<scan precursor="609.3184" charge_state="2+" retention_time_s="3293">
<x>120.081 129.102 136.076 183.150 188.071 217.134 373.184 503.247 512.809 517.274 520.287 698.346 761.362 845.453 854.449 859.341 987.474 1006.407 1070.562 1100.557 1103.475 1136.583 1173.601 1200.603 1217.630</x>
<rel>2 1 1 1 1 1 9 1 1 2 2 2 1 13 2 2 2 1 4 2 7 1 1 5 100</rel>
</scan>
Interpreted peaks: 120.08 [immonium F], 373.18 [b3], 520.29 [y4], 698.35 [b6], 845.45 [y7], 854.45 [b7], 1217.63 [parent]
Shortlist:
* RTDPLDRPTF | very likely
Precursor mass error: +1.8 ppm
Explained intensity: 77%
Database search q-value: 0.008
Protein match: Tyrosine-protein kinase Mer (MERTK, Q12866)
Residues whose order the peaks leave open: R1-D3, P4-D6, P8-F10

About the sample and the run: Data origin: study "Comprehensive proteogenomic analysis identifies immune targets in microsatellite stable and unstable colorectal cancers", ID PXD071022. Sample species: Homo sapiens. Was there a digestion step? No, the peptides were measured without protease treatment. Instrument | Orbitrap Ascend.